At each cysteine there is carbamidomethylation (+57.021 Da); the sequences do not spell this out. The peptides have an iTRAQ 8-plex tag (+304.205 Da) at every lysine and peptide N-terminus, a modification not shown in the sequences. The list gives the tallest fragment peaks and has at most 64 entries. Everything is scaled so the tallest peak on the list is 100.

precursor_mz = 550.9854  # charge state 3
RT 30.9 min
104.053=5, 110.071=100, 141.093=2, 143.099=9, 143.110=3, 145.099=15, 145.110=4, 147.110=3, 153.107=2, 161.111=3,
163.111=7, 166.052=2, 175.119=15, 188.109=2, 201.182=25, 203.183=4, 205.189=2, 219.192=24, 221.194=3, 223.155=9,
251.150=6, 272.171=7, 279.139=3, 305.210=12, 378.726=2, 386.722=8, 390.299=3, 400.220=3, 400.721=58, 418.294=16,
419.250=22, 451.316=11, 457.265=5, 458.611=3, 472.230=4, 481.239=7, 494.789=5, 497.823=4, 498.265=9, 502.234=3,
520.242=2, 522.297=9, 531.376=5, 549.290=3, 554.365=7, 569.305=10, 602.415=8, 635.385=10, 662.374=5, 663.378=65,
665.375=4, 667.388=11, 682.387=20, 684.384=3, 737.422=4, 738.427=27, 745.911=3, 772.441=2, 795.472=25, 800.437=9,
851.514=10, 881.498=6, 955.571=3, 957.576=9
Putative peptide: NMIHIADTK (confident, 99%)
PTMs: only the fixed ones
Precursor error: -2.5 ppm
Backbone bonds with an ion: 6 of 8
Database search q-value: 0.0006
Neutral mass: 1649.934 Da
Ions assigned: H immonium 110.071; b3 663.378; b4²⁺ 400.721; y4 738.427; b1 419.250; intact tag 305.210; y3 667.388; y1 451.316; y5 851.514; a3 635.385; b4 800.437; a2 522.297; internal-IH-CO 223.155; internal-IH 251.150; b5²⁺ 457.265; M immonium 104.053; y6²⁺ 494.789; a4 772.441

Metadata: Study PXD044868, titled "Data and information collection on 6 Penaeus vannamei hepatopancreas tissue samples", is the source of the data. Taxonomy: Penaeus vannamei. Recorded for this sample: material: hepatopancreas; treatment: white spot syndrome virus infection; time: 12 h post infection. enzyme=trypsin. For these measurements the instrument was Q Exactive HF.